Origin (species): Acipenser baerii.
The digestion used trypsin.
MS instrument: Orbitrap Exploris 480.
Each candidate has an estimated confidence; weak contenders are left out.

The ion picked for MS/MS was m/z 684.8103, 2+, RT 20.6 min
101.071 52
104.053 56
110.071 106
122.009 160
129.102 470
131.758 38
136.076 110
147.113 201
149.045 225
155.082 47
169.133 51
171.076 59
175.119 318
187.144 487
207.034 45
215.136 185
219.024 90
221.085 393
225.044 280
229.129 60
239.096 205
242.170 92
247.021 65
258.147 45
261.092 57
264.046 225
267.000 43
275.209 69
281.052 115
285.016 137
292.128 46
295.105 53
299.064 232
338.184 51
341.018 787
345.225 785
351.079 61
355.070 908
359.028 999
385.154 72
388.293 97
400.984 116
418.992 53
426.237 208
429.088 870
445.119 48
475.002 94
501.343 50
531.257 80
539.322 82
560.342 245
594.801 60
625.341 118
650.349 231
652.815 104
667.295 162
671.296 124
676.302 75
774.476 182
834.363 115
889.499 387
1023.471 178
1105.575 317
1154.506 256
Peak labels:
147.113 y1 +K
275.209 y2 +K
388.293 y3 +L
560.342 y5 +GD
774.476 y7 +TI
889.499 y8 +D
1105.575 y10 +SE
264.046 b2 +C(mmts)N
351.079 b3 +S
129.102 y1-H2O
247.021 b2-NH3
122.009 a1
676.302 prec-NH3^2+
Suggested sequence: C(mmts)NSEDTIGDLKK, probability 99%
Mods: methylthio (MMTS) blocking on C1
Theoretical neutral mass: 1367.6061 Da
Mass error: -0.0 ppm
Share of listed intensity explained: 20%
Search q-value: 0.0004
From protein: Ubiquitin-like protein 5 (UBL5, A0AAD8CNQ6)
Observed mass: 1367.606 Da